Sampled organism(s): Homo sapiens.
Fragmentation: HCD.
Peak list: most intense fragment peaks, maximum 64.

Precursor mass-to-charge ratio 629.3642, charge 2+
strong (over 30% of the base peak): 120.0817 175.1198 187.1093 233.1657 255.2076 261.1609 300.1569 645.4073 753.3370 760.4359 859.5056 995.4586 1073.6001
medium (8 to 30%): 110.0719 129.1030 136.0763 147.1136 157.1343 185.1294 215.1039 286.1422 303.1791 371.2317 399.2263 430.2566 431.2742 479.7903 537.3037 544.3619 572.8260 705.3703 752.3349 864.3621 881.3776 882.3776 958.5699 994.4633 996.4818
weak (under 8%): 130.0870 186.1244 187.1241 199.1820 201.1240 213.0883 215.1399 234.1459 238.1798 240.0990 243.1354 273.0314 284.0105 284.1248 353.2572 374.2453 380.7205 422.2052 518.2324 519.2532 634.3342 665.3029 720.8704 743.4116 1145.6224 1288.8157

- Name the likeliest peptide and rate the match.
  LADVVDTLKQR, firm, 99%

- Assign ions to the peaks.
  157.1343: a2, 175.1198: y1, 185.1294: b2, 187.1093: internal DV-CO, 215.1039: internal DV, 215.1399: internal TL, 286.1422: internal ADV, 300.1569: b3, 303.1791: y2, 371.2317: a4, 380.7205: y6 2+, 399.2263: b4, 430.2566: y7 2+, 431.2742: y3, 479.7903: y8 2+, 537.3037: y9 2+, 544.3619: y4, 572.8260: y10 2+, 645.4073: y5, 743.4116: y6-NH3, 760.4359: y6, 859.5056: y7, 958.5699: y8, 1073.6001: y9

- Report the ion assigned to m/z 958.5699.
  What appears at m/z 958.5699 is y8, namely the last 8 residues (VVDTLKQR), charge 1+.